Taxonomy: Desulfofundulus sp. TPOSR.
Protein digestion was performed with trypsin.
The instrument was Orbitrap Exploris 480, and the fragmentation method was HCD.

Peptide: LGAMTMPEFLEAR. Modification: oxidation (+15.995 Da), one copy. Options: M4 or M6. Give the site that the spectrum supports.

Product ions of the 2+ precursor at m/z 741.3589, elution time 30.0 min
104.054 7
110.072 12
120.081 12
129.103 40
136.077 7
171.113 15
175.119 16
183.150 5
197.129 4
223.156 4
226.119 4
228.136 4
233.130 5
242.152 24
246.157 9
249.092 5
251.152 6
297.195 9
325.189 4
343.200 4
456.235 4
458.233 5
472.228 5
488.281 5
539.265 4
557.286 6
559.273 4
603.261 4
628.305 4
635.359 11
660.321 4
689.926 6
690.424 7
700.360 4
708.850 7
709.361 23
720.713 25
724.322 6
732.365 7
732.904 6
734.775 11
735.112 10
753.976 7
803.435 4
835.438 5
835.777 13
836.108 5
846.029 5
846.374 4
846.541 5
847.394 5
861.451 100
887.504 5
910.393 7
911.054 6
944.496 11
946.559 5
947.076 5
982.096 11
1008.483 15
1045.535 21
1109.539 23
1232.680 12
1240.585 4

M6 is the modified position, so the peptide reads LGAMTM(+15.99)PEFLEAR. M6 accounts for y8 at 1008.483 and y9 at 1109.539, which M4 cannot do.

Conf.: fairly high, 90%
What each peak is:
175.119  y1
246.157  y2
488.281  y4
635.359  y5
861.451  y7
1008.483  y8
1109.539  y9
1240.585  y10
171.113  b2
242.152  b3
1045.535  y9-CH4SO
456.235  b5-H2O
603.261  b6-H2O
709.361  parent-CH4SO++
732.365  parent-H2O++
104.054  imm M
120.081  imm F